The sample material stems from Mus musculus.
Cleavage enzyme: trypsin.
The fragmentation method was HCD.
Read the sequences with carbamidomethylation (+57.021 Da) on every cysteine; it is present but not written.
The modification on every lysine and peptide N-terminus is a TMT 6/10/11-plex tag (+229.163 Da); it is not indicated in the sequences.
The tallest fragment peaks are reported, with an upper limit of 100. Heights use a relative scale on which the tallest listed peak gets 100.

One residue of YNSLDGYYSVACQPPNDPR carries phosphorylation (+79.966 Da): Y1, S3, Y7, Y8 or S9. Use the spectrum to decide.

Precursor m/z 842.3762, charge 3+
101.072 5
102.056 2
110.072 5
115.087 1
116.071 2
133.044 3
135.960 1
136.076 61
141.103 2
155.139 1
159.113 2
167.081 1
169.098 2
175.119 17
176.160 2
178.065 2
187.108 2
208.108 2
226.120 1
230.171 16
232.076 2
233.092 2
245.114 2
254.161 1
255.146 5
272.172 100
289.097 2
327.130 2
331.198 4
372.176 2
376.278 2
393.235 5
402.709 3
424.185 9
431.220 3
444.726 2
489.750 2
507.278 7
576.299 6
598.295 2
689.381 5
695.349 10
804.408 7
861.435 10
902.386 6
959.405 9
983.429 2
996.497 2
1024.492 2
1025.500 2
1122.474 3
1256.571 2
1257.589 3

It is S3, and not Y1, that fits b1 at 393.235 and b2 at 507.278. Fits S3, not Y7: b5 at 902.386 and b6 at 959.405. Fits S3, not Y8: b5 at 902.386, b6 at 959.405 and b7 at 1122.474. S3 bears the modification, and the peptide is YNS[Phospho]LDGYYSVACQPPNDPR.

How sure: firm, 99%
Fragment annotation: {"101.072": "Q immonium", "133.044": "C(cam) immonium", "136.076": "Y immonium", "159.113": "SV-CO internal", "169.098": "SV-H2O internal", "175.119": "y1", "187.108": "SV internal", "226.120": "QP internal", "230.171": "intact tag", "232.076": "AC internal", "254.161": "y2-H2O", "255.146": "y2-NH3", "272.172": "y2", "289.097": "CQ internal", "327.130": "PND internal", "393.235": "b1", "424.185": "PPND internal", "507.278": "b2", "576.299": "b3-H3PO4", "598.295": "y5", "689.381": "b4-H3PO4", "695.349": "y6", "804.408": "b5-H3PO4", "861.435": "b6-H3PO4", "902.386": "b5", "959.405": "b6", "983.429": "y8", "1024.492": "b7-H3PO4", "1025.500": "b7-H3PO4 M+1", "1122.474": "b7"}